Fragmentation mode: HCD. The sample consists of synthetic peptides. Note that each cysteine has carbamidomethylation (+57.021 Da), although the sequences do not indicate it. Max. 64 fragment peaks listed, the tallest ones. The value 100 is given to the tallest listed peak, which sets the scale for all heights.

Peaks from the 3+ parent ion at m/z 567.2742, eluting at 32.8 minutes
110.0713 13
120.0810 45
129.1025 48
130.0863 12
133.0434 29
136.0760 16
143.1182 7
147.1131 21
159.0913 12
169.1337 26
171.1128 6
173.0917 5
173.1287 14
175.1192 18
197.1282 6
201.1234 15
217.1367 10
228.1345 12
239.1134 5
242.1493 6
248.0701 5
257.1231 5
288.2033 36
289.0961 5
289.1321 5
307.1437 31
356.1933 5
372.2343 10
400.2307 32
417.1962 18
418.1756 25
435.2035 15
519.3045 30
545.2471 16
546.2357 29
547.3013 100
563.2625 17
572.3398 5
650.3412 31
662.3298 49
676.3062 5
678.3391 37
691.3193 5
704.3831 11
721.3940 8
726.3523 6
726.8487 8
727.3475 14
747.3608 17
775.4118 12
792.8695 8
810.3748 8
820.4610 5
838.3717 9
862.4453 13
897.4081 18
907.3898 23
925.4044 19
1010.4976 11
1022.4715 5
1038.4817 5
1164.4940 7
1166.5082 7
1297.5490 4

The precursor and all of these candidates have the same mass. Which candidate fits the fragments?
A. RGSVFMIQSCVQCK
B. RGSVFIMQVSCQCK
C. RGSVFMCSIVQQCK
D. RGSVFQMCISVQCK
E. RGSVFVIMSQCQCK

The answer is C, RGSVFMCSIVQQCK. The counts of b and y ions that match are 7 for A, 5 for B, 14 for C, 5 for D and 5 for E.

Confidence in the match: 0.99
Identified fragments: 120.08 [Imm-F]; 129.10 [y1-H2O]; 130.09 [y1-NH3]; 133.04 [Imm-C(cam)]; 147.11 [y1]; 173.13 [int SI-CO]; 201.12 [int SI]; 228.13 [int VQ]; 248.07 [int CS]; 257.12 [int QQ]; 289.10 [int QC]; 289.13 [y2-H2O]; 307.14 [y2]; 356.19 [int VQQ]; 372.23 [a4]; 400.23 [b4]; 418.18 [y3-NH3]; 435.20 [y3]; 519.30 [a5]; 545.25 [y4-H2O]; 546.24 [y4-NH3]; 547.30 [b5]; 563.26 [y4]; 650.34 [a6]; 662.33 [y5]; 678.34 [b6]; 691.32 [y11-H2O^2]; 775.41 [y6]; 810.37 [a7]; 838.37 [b7]; 862.45 [y7]; 897.41 [a8]; 907.39 [b8-H2O]; 925.40 [b8]; 1010.50 [a9]; 1022.47 [y8]; 1038.48 [b9]